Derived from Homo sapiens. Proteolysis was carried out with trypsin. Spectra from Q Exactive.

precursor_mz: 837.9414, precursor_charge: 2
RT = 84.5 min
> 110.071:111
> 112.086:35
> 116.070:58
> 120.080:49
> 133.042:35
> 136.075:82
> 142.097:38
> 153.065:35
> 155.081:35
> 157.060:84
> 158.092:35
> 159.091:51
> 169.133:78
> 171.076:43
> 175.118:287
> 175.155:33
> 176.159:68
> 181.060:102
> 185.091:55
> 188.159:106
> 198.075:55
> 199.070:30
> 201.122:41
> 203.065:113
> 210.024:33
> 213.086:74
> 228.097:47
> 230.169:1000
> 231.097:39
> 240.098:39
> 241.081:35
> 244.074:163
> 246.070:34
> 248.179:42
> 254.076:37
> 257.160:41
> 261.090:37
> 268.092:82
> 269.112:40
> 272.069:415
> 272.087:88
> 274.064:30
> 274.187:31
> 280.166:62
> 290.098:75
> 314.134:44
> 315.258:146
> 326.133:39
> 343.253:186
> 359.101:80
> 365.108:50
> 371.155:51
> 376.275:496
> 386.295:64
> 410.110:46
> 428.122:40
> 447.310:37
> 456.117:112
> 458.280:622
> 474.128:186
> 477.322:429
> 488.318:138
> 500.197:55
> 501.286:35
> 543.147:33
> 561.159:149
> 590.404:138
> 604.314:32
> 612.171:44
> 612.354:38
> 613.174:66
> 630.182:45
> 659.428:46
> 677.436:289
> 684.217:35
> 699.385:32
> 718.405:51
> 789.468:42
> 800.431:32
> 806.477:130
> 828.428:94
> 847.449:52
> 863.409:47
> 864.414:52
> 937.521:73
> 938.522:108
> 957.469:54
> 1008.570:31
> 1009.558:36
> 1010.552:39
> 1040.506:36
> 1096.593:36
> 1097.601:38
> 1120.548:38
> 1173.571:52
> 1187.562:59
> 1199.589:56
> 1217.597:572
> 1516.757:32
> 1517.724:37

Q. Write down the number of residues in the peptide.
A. Its length is 13 residues.

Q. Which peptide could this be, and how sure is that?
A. [TMT6plex]-LDPGSEETQ[Deamidated]TLVR (confidence 99%)

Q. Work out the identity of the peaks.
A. {"immonium R-NH3": 112.086, "y1-NH3": 158.092, "y1": 175.118, "whole tag": 230.169, "y2-NH3": 257.160, "y2": 274.187, "a1": 315.258, "b1": 343.253, "internal PGSE": 371.155, "b2": 458.280, "y4": 488.318, "internal PGSEE": 500.197, "b4": 612.354, "b5": 699.385, "y6": 718.405, "a6": 800.431, "b6": 828.428, "y7": 847.449, "b7": 957.469, "b8-H2O": 1040.506, "y10": 1120.548, "b9": 1187.562, "y11-H2O": 1199.589, "y11": 1217.597}

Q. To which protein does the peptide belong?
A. Elongation factor 1-gamma (EEF1G, P26641), residues 402 to 414.